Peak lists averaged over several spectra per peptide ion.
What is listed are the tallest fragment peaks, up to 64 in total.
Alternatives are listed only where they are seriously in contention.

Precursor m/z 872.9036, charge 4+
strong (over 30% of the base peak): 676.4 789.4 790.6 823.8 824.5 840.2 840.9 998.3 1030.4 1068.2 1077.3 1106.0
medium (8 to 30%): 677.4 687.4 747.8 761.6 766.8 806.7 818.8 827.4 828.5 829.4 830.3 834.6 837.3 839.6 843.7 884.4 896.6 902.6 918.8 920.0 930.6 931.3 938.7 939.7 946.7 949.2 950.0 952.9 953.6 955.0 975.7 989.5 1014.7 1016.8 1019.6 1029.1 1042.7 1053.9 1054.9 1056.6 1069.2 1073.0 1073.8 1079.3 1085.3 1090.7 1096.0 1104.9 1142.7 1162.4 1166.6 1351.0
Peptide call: RAFDDAITEFDNVSEDS(ph)YKDSTLIM(ox)QLLR, possible, 60% / RAFDDAITEFDNVSEDSYKDS(ph)TLIM(ox)QLLR, unlikely, 10% / RAFDDAITEFDNVSEDSY(ph)KDSTLIM(ox)QLLR, unlikely, 10% / RAFDDAITEFDNVS(ph)EDSYKDSTLIM(ox)QLLR, unlikely, 10%
The peaks do not settle the modification site.
From protein: 14-3-3 protein I (14-3-3I, C0H4V6)
What each peak is, taking the likeliest candidate:
- y5, 676.4
- b13^2, 747.8
- b7 or y6, 789.4
- y7, 902.6
- y16^2, 998.3
- b26^3, 1030.4
- b27^3, 1068.2
- y9, 1090.7
- b19^2, 1142.7
- b10, 1166.6
- y22^2 or b23^2, 1351.0

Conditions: Sample species: Plasmodium falciparum. Fragmentation mode: CID. Fragment masses are of low resolution, good to about 0.5 m/z.